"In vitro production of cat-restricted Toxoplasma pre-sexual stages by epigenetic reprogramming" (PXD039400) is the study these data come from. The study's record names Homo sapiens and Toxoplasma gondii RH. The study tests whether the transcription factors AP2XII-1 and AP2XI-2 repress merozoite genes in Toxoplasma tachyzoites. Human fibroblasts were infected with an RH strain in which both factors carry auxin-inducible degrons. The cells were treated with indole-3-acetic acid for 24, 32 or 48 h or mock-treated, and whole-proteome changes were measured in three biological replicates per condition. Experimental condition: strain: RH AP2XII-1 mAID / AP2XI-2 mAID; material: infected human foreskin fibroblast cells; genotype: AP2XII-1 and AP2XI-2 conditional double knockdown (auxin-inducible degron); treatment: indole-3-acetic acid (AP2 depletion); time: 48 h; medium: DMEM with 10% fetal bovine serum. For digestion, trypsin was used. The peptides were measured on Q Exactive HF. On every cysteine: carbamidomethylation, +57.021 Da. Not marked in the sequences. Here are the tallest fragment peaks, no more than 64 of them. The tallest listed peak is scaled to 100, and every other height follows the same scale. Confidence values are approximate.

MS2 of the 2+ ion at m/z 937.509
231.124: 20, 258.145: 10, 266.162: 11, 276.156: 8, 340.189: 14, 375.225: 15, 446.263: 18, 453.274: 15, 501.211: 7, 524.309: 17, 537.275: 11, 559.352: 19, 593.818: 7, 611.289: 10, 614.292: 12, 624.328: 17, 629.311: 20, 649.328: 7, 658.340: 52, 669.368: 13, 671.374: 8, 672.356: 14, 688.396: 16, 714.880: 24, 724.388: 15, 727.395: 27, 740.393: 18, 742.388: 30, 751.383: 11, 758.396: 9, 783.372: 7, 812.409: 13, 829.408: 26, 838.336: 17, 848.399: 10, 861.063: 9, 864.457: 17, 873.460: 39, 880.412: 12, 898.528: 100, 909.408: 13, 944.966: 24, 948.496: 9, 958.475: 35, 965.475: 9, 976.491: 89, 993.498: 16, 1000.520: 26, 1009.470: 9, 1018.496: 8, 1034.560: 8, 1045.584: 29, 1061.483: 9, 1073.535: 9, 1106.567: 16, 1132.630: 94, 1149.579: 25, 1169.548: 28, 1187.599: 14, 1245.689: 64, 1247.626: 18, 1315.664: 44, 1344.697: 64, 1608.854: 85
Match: KHSEFISFPIELAVEK [0.99]
Backbone bonds with an ion: 13 of 15
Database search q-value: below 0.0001
Protein match: Heat shock protein 90 (BN1205_082150, A0A0F7V6Y1)
Position in protein: 198-213
Observed mass: 1873.003 Da
Fragment matches:
  898.528 y8
  1132.630 y10
  976.491 b8
  1608.854 y14
  658.340 b11++
  1315.664 b11
  873.460 y15++
  958.475 b8-H2O
  742.388 b6
  1045.584 y9
  714.880 b12++
  629.311 b5
  559.352 y5
  446.263 y4
  524.309 int. PIELA
  864.457 b15++
  688.396 y6
  724.388 b6-H2O
  453.274 int. PIEL
  375.225 y3
  340.189 int. PIE
  266.162 b2
  537.275 b9++
  258.145 y2-H2O
  611.289 b5-H2O
  948.496 a8
  1073.535 b9
  276.156 y2
  593.818 b10++
  649.328 b11-H2O++
  501.211 int. HSEF